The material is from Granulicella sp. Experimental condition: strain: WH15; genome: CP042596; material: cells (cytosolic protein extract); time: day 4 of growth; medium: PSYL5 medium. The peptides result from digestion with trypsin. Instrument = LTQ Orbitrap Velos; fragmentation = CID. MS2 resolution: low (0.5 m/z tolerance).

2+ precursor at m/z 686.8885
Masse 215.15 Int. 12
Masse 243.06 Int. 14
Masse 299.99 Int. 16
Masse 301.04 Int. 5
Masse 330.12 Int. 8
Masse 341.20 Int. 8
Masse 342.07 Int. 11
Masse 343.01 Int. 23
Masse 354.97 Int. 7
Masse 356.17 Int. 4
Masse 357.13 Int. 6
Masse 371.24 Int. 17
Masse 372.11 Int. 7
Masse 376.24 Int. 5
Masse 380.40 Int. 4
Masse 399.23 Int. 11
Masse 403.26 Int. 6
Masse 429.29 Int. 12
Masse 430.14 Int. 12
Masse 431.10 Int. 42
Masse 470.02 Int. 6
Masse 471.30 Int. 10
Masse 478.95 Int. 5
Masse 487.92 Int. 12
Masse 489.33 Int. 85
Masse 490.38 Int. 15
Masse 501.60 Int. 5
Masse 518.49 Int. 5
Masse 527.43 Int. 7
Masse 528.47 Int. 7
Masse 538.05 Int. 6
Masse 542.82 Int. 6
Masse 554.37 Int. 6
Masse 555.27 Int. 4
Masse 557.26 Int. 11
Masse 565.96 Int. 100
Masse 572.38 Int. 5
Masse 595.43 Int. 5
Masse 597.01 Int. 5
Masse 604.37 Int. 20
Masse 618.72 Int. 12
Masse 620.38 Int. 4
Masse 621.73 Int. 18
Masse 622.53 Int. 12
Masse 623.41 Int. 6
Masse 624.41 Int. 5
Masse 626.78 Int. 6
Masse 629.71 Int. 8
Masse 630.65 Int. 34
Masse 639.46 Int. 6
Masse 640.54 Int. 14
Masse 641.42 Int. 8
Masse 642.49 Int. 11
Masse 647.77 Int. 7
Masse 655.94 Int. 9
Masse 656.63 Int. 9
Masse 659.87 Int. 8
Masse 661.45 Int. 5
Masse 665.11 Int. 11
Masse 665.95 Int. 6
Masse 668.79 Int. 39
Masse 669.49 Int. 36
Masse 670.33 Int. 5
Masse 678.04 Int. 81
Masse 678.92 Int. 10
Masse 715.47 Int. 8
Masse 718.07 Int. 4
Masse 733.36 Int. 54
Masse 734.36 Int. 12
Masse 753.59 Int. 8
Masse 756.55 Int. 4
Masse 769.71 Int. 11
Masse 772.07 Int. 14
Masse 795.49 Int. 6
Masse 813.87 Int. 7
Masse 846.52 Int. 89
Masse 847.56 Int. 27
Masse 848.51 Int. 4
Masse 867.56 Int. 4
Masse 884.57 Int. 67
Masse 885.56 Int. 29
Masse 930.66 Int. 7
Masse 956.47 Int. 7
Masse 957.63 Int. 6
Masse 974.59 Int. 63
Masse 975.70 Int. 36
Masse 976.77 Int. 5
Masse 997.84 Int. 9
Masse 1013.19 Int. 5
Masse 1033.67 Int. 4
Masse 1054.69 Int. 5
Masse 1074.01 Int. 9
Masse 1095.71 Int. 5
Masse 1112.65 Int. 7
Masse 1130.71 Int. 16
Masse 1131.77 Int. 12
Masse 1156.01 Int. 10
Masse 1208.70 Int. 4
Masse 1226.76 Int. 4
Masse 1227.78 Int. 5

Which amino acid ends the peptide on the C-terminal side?
K (lysine).

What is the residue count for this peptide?
13 residues long.

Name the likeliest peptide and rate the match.
1. LEGVKIEDLGTAK (very high, 99%)

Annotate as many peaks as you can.
215.15: a2; 243.06: b2; 371.24: a4; 376.24: y4; 399.23: b4; 471.30: y5-H2O; 487.92: y9 2+; 489.33: y5; 490.38: y5 isotope; 527.43: b5; 565.96: y11 2+; 604.37: y6; 630.65: y12 2+; 640.54: b6; 641.42: b6 isotope; 678.04: p-H2O 2+; 733.36: y7; 734.36: y7 isotope; 846.52: y8; 847.56: y8 isotope; 867.56: b8-NH3; 884.57: b8; 885.56: b8 isotope; 974.59: y9; 975.70: y9 isotope; 1054.69: b10; 1112.65: y11-H2O; 1130.71: y11; 1131.77: y11 isotope; 1208.70: b12-H2O; 1226.76: b12

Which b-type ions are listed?
b2, b4, b5, b6, b8, b10 and b12.